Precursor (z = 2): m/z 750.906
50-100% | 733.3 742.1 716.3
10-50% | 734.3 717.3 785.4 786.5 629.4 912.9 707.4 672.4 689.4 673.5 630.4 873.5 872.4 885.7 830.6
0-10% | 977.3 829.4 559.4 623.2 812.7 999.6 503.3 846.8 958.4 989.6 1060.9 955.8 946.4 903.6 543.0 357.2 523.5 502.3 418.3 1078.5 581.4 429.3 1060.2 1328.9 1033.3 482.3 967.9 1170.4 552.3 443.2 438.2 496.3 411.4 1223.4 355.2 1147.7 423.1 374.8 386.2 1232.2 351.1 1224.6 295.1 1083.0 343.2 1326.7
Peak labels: y5 629.4; y6 +S 716.3; y7 +L 829.4; y9 +GI 999.6; b3 +[Formyl]-VVQ 355.2; b4 +F 502.3; b5 +G 559.4; b6 +I 672.4; b7 +L 785.4; b8 +S 872.4; b12 1326.7; precursor-H2O^2 742.1; y6+i 717.3
Best match: [Formyl]-VVQFGILSPDEIR
ID confidence: 0.90
Competing matches: n/a
Modifications: formylation on the N-terminus | Formula: C68H109N17O21 | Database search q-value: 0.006 | Stretches of unproven order: V1-Q3, P9-I12

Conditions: Material from Arabidopsis thaliana was analysed. Proteins were subjected to digestion with trypsin. Measurements were performed with LTQ Orbitrap Velos as the instrument. Fragment masses are of low resolution, good to about 0.5 m/z.